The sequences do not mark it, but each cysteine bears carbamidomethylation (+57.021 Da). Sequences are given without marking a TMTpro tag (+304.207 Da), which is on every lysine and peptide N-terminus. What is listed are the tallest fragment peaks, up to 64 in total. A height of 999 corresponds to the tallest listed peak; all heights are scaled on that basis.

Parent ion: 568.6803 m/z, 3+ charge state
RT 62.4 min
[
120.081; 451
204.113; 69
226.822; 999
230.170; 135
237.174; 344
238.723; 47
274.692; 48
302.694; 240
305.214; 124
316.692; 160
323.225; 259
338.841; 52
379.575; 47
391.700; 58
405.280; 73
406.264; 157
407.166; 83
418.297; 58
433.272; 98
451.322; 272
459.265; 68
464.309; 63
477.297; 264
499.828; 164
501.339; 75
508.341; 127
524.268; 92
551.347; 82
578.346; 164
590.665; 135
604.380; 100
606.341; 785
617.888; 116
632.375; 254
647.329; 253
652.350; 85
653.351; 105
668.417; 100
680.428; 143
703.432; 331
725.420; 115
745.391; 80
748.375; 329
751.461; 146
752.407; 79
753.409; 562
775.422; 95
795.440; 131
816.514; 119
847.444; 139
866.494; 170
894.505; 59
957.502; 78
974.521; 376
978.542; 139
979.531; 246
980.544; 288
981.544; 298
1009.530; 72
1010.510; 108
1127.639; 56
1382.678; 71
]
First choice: LGIDIHATAGK
Conf.: 0.90
Modifications: only the fixed ones
Calculated mass: 1703.0227 Da
Matched intensity: 14%
Backbone bonds with an ion: 7 of 10
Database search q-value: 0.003
Species: Bdellovibrio bacteriovorus
Neutral mass: 1703.019 Da
Residues the ladder does not order: G2-D4, T8-A9
Peak identities:
mz,ion
305.214,cleaved tag
418.297,b1
451.322,y1
477.297,b6++
508.341,y2
680.428,y4
703.432,b4
751.461,y5
816.514,b5

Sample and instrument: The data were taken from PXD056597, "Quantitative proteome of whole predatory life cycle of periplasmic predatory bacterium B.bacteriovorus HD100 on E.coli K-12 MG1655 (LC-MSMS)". Taxon: Bdellovibrio bacteriovorus HD100. Experimental condition: strain: HD100 and K-12 MG1655; material: cell pellet; genotype: wild type; medium: Ca/HEPES buffer. The enzyme used for digestion was trypsin. Acquisition was done on Orbitrap Fusion Lumos.